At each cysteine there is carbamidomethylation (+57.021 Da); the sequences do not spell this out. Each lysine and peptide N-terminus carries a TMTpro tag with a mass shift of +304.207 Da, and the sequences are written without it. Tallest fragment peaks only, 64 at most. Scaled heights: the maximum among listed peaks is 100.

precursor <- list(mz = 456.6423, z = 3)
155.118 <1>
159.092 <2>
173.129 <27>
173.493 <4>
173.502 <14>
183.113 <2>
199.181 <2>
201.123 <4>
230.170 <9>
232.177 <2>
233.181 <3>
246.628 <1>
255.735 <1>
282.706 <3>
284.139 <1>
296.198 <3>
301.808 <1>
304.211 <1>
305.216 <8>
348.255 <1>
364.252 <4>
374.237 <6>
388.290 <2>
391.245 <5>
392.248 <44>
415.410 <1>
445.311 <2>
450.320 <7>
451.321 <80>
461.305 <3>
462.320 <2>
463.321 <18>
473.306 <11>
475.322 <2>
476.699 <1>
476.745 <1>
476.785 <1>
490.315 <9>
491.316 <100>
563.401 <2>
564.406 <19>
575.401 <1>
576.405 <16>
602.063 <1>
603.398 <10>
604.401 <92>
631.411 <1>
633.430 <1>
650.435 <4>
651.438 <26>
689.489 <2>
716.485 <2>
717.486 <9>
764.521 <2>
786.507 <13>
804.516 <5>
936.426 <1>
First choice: SVIISIK [low]; SVLISLK [very low]
Matched peaks under the best match: 451.321 y1 | 564.406 y2 | 282.706 y2++ | 651.438 y3 | 764.521 y4 | 392.248 b1 | 491.316 b2 | 604.401 b3 | 717.486 b4 | 804.516 b5 | 633.430 y3-H2O | 473.306 b2-H2O | 786.507 b5-H2O | 364.252 a1 | 463.321 a2 | 576.405 a3 | 689.489 a4 | 173.129 internal IS-CO | 183.113 internal IS-H2O | 201.123 internal IS | 305.216 tag ion

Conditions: The sample is from Mus musculus. The protease used was trypsin. Mass spectrometer Orbitrap Fusion, fragmentation HCD.